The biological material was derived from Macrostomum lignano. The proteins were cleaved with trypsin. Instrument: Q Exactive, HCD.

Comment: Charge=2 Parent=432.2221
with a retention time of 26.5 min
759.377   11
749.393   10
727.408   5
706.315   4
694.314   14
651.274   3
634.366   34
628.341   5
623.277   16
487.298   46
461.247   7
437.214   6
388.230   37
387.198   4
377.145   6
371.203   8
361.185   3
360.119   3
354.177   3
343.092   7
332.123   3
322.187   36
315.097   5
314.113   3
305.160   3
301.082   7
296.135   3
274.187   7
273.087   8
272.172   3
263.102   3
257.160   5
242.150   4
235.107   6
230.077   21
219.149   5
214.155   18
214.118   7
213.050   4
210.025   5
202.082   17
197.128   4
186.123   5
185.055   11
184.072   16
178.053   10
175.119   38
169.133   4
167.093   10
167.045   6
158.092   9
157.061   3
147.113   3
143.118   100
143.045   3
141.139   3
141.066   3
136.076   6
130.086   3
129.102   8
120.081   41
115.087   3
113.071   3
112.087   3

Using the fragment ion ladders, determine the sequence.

The precursor, m/z 432.2221 with charge state 2+, has neutral mass 862.430 Da.

With water plus a proton (19.018) as the starting point, the y ladder from the C-terminus reads:
y1 175.119: +156.101 = R
y2 274.187: +99.068 = V
y3 388.230: +114.043 = N
y4 487.298: +99.068 = V
y5 634.366: +147.068 = F
y6 749.393: +115.027 = D
Delta mass, final y ion to intact peptide (MH+): 114.04 = N

b-ion ladder, read starting at the N-terminus, from a single proton (1.007):
b2 230.077: +229.070 = a gap that may be D + N (this step gives no order)
b3 377.145: +147.068 = F

The assignment is NDFVNVR, and calculation gives its mass as 862.430 Da.

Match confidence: 0.99
Fragment assignments:
y1+	175.119
y2+	274.187
y3+	388.230
y4+	487.298
y5+	634.366
y6+	749.393
b2+	230.077
b3+	377.145
y1-NH3+	158.092
y2-NH3+	257.160
y3-NH3+	371.203
b2-NH3+	213.050
b3-NH3+	360.119
a2+	202.082
internal-VN-CO	186.123
internal-VN	214.118
internal-DF-CO	235.107
internal-DF	263.102
internal-FVN	361.185
imm(R-NH3)	112.087
imm(F)	120.081